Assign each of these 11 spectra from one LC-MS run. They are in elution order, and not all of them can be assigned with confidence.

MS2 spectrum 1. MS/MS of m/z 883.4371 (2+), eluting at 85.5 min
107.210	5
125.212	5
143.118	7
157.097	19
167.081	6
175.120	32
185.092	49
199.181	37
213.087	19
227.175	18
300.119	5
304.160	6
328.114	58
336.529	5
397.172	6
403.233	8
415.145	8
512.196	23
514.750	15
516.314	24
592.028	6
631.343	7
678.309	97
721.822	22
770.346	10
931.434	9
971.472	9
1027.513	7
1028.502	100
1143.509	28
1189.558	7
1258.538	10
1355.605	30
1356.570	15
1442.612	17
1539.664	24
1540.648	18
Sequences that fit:
  IIPSPDDPNE[+57.0215]DIVER, 0.70
  anything else, 0.30
Annotated peaks:
- PS-28 internal, 157.10
- PS-18 internal, 167.08
- y1, 175.12
- PS internal, 185.09
- a2, 199.18
- PD internal, 213.09
- b2, 227.18
- SPD internal, 300.12
- y2, 304.16
- PDD internal, 328.11
- PSPD internal, 397.17
- y3, 403.23
- SPDD internal, 415.15
- PSPDD internal, 512.20
- y8^2, 514.75
- y4, 516.31
- y5, 631.34
- y11^2, 678.31
- y12^2, 721.82
- y13^2, 770.35
- y7, 931.43
- y8, 1028.50
- y9, 1143.51
- y10, 1258.54
- y11, 1355.61
- y12, 1442.61
- y13, 1539.66

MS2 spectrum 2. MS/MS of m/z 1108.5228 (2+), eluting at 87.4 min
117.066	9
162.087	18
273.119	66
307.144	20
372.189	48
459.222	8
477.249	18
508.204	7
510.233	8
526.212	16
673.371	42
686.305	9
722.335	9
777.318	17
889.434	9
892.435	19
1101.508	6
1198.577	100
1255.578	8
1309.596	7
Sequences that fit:
  [+57.0215]-SQVSSC[+57.0215]ALQPPDSEPVGIC[+57.0215]K, 0.75
  anything else, 0.25
Annotated peaks:
- a1, 117.07
- b2, 273.12
- y2, 307.14
- b3, 372.19
- b4, 459.22
- y4, 477.25
- PPDSE internal, 526.21
- y6, 673.37
- b7, 777.32
- y8, 889.43
- y11, 1198.58
- b12-18, 1309.60

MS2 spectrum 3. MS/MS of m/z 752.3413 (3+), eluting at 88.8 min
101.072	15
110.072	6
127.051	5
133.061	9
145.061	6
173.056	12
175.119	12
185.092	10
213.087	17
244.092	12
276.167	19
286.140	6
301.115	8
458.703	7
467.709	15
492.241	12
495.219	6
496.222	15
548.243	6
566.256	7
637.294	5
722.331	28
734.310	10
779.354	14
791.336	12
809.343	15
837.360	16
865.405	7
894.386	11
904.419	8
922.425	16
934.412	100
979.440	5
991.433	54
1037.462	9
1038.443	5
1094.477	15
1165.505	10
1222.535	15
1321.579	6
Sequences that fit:
  EEVHAAD[+57.0215]LGDQVPDTESETR, 0.70
  anything else, 0.30
Annotated peaks:
- imm(Q), 101.07
- imm(H), 110.07
- GD-28 internal, 145.06
- GD internal, 173.06
- y1, 175.12
- PD-28 internal, 185.09
- PD internal, 213.09
- AD[+57.0215] internal, 244.09
- y2, 276.17
- D[+57.0215]L internal, 286.14
- GDQ internal, 301.12
- y8-18^2, 458.70
- y8^2, 467.71
- y4, 492.24
- b4, 495.22
- b5-18, 548.24
- b5, 566.26
- b6, 637.29
- y6, 722.33
- b7-18, 791.34
- b7, 809.34
- y7, 837.36
- b8-18, 904.42
- b8, 922.43
- y8, 934.41
- b9, 979.44
- b10, 1094.48
- b11, 1222.54

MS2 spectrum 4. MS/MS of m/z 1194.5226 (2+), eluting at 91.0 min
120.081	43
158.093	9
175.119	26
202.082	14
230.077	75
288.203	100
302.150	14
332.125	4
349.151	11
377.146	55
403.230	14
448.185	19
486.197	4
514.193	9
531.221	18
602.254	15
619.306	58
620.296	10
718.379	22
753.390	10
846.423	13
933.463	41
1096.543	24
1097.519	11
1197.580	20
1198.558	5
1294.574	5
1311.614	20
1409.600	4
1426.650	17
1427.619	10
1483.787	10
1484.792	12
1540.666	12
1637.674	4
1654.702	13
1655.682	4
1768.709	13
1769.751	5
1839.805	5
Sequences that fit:
  [+57.0215]-GDFATANNNDNTYSQVSEDLR, 0.70
  anything else, 0.30
Annotated peaks:
- imm(F), 120.08
- y1-17, 158.09
- y1, 175.12
- a2, 202.08
- b2, 230.08
- y2, 288.20
- a3, 349.15
- b3, 377.15
- y3, 403.23
- b4, 448.19
- b5-18, 531.22
- b6-18, 602.25
- y5, 619.31
- y6, 718.38
- y7, 846.42
- y8, 933.46
- y9, 1096.54
- y10, 1197.58
- y11-17, 1294.57
- y11, 1311.61
- y12-17, 1409.60
- y12, 1426.65
- y13, 1540.67
- y14-17, 1637.67
- y14, 1654.70
- b16, 1769.75
- y16, 1839.81

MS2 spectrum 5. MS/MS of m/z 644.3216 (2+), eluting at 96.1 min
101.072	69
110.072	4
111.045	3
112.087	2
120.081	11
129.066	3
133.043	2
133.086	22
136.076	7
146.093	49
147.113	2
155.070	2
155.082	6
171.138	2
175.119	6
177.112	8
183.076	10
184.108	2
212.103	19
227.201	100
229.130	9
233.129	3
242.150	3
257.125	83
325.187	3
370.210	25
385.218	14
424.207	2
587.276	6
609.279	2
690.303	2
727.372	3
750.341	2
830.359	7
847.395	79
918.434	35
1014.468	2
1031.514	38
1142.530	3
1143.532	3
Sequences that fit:
  QQLAPYSDD[-18.0106]LR, 0.85
  anything else, 0.15
Calculated mass: 1286.6255 Da
Residues the ladder does not order: S7-D8, D9-L10
Annotated peaks:
- a1, 101.07
- imm(R-17), 112.09
- imm(Y), 136.08
- y1, 175.12
- a2, 229.13
- QL internal, 242.15
- b2, 257.13
- b3, 370.21
- y3, 385.22
- y7^2, 424.21
- y5, 587.28
- y6, 750.34
- y7-17, 830.36
- y7, 847.40
- y8, 918.43
- y9, 1031.51

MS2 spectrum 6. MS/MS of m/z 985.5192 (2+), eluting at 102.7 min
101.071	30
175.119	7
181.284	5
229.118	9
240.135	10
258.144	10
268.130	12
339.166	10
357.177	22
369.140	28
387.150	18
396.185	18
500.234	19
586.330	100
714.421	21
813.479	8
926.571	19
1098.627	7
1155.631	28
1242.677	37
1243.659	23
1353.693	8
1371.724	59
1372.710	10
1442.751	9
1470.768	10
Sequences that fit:
  EVQQVESGGELVKPGGSLR picked at isotope +1, 0.65
  EVQQ[+0.9840]VESGGELVKPGGSLR, 0.25
Annotated peaks for the first candidate:
- imm(Q), 101.07
- y1, 175.12
- b2, 229.12
- GSL-18 internal, 240.14
- GSL internal, 258.14
- b3-18, 339.17
- b3, 357.18
- y6, 586.33
- y7, 714.42
- y9, 926.57

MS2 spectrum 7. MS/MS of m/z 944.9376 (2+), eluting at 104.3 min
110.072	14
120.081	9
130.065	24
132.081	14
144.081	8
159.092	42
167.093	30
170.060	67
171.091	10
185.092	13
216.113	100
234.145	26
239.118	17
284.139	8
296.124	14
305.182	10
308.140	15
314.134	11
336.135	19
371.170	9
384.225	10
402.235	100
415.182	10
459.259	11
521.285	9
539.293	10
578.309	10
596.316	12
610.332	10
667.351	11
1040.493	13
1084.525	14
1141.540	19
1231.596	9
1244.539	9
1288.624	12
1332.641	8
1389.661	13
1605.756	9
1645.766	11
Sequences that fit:
  WPSETFTC[+57.0215]NVAH[+57.0215]PASK, 0.70
  anything else, 0.30
Annotated peaks:
- imm(H), 110.07
- imm(F), 120.08
- imm(W), 159.09
- PS internal, 185.09
- y2, 234.15
- b2, 284.14
- PSE-18 internal, 296.12
- y3, 305.18
- PSE internal, 314.13
- b3, 371.17
- y4-18, 384.23
- y4, 402.24
- PSET internal, 415.18
- y5-18, 578.31
- y5, 596.32
- y6, 667.35
- y9, 1040.49
- y10, 1141.54
- y11, 1288.62
- y12, 1389.66

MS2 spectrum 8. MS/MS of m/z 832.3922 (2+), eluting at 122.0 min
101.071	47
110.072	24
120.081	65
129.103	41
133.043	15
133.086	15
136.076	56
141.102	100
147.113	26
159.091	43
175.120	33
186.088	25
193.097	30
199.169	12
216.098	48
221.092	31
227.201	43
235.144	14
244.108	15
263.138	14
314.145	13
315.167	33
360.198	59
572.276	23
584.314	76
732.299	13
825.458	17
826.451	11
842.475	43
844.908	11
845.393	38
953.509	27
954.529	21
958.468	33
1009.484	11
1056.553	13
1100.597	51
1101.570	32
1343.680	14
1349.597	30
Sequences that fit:
  KE[+57.0215]DFELLC[+57.0215]PDGQR, 0.70
  anything else, 0.30
Annotated peaks:
- imm(Q), 101.07
- imm(F), 120.08
- imm(C(cam)), 133.04
- y1, 175.12
- b2, 315.17
- y3, 360.20
- y5, 572.28
- y6, 732.30
- y7, 845.39
- y8, 958.47
- y11, 1349.60

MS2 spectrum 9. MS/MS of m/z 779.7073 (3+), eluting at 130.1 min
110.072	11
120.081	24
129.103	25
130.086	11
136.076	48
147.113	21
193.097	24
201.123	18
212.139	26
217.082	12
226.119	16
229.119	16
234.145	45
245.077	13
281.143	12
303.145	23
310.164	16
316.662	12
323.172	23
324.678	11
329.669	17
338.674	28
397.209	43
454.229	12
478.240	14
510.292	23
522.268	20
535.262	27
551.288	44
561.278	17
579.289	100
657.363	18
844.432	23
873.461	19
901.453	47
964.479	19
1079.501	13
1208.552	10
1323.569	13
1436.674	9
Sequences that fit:
  [+57.0215]-YRTTPPQLDEDGSYFLYSK, 0.70
  anything else, 0.30
Annotated peaks:
- imm(F), 120.08
- y1-18, 129.10
- y1-17, 130.09
- imm(Y), 136.08
- y1, 147.11
- a1, 193.10
- LD-28 internal, 201.12
- DE-28 internal, 217.08
- PQ internal, 226.12
- LD internal, 229.12
- y2, 234.15
- DE internal, 245.08
- b4-18^2, 281.14
- PPQ internal, 323.17
- b5-18^2, 329.67
- b5^2, 338.67
- y3, 397.21
- y7^2, 454.23
- b3, 478.24
- y4, 510.29
- b4-18, 561.28
- b4, 579.29
- y5, 657.36
- a7, 873.46
- b7, 901.45
- y8, 964.48
- y9, 1079.50
- y10, 1208.55
- y11, 1323.57
- y12, 1436.67

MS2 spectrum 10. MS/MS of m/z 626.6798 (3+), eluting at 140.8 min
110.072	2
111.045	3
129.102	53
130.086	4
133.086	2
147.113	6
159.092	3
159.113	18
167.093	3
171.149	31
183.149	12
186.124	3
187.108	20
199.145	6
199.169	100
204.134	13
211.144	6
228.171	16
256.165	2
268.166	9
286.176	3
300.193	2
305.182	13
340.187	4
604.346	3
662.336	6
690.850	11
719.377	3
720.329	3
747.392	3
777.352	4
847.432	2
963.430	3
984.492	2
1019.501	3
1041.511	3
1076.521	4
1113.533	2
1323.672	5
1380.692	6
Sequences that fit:
  VVSVLPIEH[+57.0215]QDWLTGK, 0.35
  VVSVLPIE[+57.0215]HQDWLTGK, 0.10
  anything else, 0.55
Annotated peaks for the first candidate:
- imm(H), 110.07
- y1-18, 129.10
- y1-17, 130.09
- y1, 147.11
- imm(W), 159.09
- a2, 171.15
- y2-18, 186.12
- y2-17, 187.11
- b2, 199.15
- y2, 204.13
- b3-18, 268.17
- b3, 286.18
- SVL internal, 300.19
- y3, 305.18
- PIE internal, 340.19
- y5, 604.35
- y11^2, 690.85
- y6, 719.38
- y12^2, 747.39
- PIEH[+57.0215]QD internal, 777.35
- y7, 847.43
- y8, 1041.51
- y11, 1380.69

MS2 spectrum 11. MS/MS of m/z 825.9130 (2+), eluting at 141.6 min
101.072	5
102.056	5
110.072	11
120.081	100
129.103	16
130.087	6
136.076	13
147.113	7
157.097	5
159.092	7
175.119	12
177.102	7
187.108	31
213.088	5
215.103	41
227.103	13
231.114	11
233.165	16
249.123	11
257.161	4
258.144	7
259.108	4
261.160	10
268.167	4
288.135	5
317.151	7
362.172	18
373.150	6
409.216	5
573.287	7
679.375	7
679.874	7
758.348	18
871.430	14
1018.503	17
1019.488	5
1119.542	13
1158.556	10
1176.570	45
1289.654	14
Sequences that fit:
  DVFLGTFLYE[+57.0215]YAR, 0.75
  anything else, 0.25
Annotated peaks:
- imm(F), 120.08
- imm(Y), 136.08
- y1, 175.12
- a2, 187.11
- b2, 215.10
- TF-18 internal, 231.11
- FL-28 internal, 233.17
- TF internal, 249.12
- FL internal, 261.16
- b3, 362.17
- y3, 409.22
- y5, 758.35
- y6, 871.43
- y7, 1018.50
- y8, 1119.54
- y9-18, 1158.56
- y9, 1176.57
- y10, 1289.65

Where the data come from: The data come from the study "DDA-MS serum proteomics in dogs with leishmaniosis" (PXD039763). The specimen is from Canis lupus familiaris. Recorded for this sample: material: serum; extract: SCX elution 100 mM NH4HCO3. Protease for the digest: trypsin. Run on Q Exactive.